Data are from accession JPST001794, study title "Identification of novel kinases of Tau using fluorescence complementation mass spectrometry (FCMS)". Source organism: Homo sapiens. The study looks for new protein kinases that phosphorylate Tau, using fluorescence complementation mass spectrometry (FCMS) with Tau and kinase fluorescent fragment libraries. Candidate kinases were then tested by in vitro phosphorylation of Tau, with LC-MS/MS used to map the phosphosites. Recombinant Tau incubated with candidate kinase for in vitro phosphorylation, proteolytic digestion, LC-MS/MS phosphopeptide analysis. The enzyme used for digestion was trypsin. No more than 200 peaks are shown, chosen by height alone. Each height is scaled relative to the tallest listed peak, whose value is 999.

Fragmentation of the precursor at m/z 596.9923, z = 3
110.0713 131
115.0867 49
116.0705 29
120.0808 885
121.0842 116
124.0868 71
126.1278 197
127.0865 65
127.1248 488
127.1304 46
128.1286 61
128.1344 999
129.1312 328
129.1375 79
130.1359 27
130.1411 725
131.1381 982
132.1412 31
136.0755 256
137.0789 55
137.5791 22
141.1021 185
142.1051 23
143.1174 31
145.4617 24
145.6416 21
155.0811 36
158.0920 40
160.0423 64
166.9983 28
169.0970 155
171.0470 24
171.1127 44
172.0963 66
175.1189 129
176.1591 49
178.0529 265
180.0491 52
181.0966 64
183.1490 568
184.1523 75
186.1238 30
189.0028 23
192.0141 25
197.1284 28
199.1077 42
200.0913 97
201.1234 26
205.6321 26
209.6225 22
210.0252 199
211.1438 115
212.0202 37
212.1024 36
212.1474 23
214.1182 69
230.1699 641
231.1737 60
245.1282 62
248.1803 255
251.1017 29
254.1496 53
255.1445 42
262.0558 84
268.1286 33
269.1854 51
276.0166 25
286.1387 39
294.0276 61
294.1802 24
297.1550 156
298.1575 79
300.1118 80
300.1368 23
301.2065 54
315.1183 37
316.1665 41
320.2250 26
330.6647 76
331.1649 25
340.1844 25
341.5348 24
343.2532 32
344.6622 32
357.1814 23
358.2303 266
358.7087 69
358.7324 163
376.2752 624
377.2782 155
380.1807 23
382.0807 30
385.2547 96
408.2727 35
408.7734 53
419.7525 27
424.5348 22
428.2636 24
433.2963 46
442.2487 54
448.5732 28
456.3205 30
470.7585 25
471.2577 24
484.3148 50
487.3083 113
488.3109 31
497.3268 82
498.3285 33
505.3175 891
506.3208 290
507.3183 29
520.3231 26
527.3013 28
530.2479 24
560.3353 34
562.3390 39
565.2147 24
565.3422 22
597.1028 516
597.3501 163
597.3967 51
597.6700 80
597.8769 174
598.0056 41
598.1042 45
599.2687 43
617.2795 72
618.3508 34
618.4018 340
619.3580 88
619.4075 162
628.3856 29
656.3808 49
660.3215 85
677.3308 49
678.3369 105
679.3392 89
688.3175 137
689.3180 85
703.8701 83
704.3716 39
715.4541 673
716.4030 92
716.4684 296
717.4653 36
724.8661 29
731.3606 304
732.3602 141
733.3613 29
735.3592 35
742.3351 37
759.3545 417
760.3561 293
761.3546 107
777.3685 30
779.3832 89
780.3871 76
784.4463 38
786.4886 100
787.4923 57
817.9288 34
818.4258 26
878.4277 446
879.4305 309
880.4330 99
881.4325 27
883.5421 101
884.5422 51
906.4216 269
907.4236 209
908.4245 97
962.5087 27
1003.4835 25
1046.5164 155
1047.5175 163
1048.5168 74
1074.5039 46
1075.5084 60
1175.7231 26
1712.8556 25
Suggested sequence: C[Carbamidomethyl]RVNSAAFPAPIEK[TMT6plex] - very strong, 99%
Modifications: carbamidomethylation on C1 and a TMT 6/10/11-plex tag on K14
Theoretical neutral mass: 1787.9555 Da
Error: -0.3 ppm
Cleavages seen: 10 of 13
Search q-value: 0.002
Annotated peaks: tag reporter 128.1344, tag reporter 131.1381, y2 505.3175, Imm-F 120.0808, tag reporter 130.1411, y4 715.4541, whole tag 230.1699, y1 376.2752, int. PI-28 183.1490, tag reporter 127.1248, a8 878.4277, b7 759.3545, y3 618.4018, tag reporter 129.1312, a8+i 879.4305, a7 731.3606, b7+i 760.3561, y2+i 506.3208, b8 906.4216, y4^2 358.2303, b8+i 907.4236, tag reporter 126.1278, int. PA-28 141.1021, y4^2+i 358.7324, a10+i 1047.5175, y3+i 619.4075, int. PA 169.0970, y1+i 377.2782, a10 1046.5164, a7+i 732.3602, b6 688.3175, Imm-F+i 121.0842, int. PI 211.1438, y2-18 487.3083, b7+2i 761.3546, y6 883.5421, y5 786.4886, a8+2i 880.4330, b8+2i 908.4245, b3-17^2 200.0913, a6 660.3215, b6+i 689.3180, b2-17 300.1118, tag reporter 129.1375, int. PI-28+i 184.1523, a10+2i 1048.5168, b5 617.2795, int. VN 214.1182, int. FP 245.1282, tag reporter 128.1286, b10+i 1075.5084, whole tag+i 231.1737, y5+i 787.4923, y6+i 884.5422, tag reporter 127.1304, b10 1074.5039, b5-18 599.2687, int. AFP 316.1665, b7-17 742.3351, b6^2 344.6622, y2-18+i 488.3109, tag reporter+i 132.1412, int. VN-28 186.1238, a7+2i 733.3613, tag reporter 130.1359, a8+3i 881.4325, b9 1003.4835, int. PIE 340.1844, b4 530.2479, int. PA-28+i 142.1051, b5-18^2 300.1368, b7^2 380.1807, int. PI+i 212.1474